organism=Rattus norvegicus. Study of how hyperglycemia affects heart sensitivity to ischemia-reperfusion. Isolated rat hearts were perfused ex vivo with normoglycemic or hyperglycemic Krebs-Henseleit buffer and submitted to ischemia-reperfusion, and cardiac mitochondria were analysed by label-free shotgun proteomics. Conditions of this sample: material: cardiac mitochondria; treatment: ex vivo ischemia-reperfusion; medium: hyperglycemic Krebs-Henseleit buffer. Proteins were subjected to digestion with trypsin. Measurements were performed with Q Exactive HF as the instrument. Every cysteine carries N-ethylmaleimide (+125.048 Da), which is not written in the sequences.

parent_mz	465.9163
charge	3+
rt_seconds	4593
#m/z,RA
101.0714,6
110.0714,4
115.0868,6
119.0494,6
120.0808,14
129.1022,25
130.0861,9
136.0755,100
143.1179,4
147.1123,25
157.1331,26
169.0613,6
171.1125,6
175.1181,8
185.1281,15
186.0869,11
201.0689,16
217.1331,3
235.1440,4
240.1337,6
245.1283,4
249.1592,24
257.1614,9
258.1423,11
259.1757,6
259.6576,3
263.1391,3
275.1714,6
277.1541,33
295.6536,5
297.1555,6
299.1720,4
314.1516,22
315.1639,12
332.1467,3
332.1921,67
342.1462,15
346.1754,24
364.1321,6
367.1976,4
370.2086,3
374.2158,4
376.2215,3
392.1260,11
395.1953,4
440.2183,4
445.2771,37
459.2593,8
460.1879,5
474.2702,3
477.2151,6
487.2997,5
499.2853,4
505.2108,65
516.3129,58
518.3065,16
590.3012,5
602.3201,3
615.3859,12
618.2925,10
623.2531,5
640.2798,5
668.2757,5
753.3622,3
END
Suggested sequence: LYCIYVAIGQK (99%)
PTMs: only the fixed ones; Chemical formula: C66H102N14O17S; Precursor error: +0.2 ppm; Matched intensity: 78%; Backbone bonds with an ion: 9 of 10; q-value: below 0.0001; Measured neutral mass: 1394.727 Da; Stretches of unproven order: L1-Y2
Ion assignments: 147.1123 y1, 275.1714 y2, 332.1921 y3, 445.2771 y4, 516.3129 y5, 615.3859 y6, 277.1541 b2, 505.2108 b3, 618.2925 b4, 129.1022 y1-H2O, 130.0861 y1-NH3, 257.1614 y2-H2O, 258.1423 y2-NH3, 315.1639 y3-NH3, 499.2853 y5-NH3, 249.1592 a2, 477.2151 a3, 590.3012 a4, 143.1179 internal-VA-CO, 157.1331 internal-AI-CO, 171.1125 internal-VA, 185.1281 internal-AI, 186.0869 internal-GQ, 235.1440 internal-YV-CO, 263.1391 internal-YV, 299.1720 internal-IGQ, 314.1516 internal-CI-CO, 342.1462 internal-CI, 364.1321 internal-YC-CO, 370.2086 internal-AIGQ, 376.2215 internal-IYV, 392.1260 internal-YC, 668.2757 internal-YCIY, 101.0714 immonium Q, 136.0755 immonium Y